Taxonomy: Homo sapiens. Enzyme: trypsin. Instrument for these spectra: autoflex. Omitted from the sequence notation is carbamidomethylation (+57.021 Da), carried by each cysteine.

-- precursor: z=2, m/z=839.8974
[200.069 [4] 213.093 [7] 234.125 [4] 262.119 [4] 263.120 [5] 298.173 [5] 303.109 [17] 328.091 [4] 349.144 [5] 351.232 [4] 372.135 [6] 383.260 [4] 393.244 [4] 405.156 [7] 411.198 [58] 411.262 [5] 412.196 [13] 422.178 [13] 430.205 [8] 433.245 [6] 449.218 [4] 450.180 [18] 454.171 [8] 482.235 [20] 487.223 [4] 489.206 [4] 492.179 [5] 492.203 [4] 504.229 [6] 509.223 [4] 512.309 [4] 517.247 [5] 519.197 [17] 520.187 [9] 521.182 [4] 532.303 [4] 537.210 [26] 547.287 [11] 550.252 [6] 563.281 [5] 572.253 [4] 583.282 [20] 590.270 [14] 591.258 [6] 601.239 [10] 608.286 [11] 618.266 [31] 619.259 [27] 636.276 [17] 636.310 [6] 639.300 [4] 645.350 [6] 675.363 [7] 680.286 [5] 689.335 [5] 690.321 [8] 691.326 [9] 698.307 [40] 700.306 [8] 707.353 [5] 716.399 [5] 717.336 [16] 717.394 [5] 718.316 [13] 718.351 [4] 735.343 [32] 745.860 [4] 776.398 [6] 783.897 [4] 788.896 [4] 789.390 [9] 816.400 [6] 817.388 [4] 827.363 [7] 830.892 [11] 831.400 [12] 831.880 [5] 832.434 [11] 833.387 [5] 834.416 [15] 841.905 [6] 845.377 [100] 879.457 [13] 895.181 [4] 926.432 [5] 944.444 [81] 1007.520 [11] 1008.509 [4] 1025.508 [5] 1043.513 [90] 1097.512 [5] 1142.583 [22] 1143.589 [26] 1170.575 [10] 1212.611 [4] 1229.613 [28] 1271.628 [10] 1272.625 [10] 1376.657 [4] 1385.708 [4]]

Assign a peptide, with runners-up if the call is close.
GMNFSVVVFDTAPTGH (0.99)

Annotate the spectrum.
y4	411.20
y5	482.24
y6	583.28
y7	698.31
y8	845.38
y9	944.44
y10	1043.51
y11	1142.58
y12	1229.61
y14²⁺	745.86
b3	303.11
b4	450.18
b5	537.21
b6	636.28
b7	735.34
b8	834.42
y8-H2O	827.36
y9-H2O	926.43
y10-H2O	1025.51
b5-H2O	519.20
b5-NH3	520.19
b6-H2O	618.27
b6-NH3	619.26
b7-H2O	717.34
b7-NH3	718.32
b8-H2O	816.40
b8-NH3	817.39
a6	608.29
a7	707.35
parent-H2O²⁺	830.89
internal NF-CO	234.13
internal NF	262.12
internal FSVV	433.25
parent-H2O²⁺ isotope	831.40
y11 isotope	1143.59

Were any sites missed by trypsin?
Missed sites: 0.

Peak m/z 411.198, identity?
mz=411.198; ion=y4; description=the last 4 residues (PTGH), charge 1+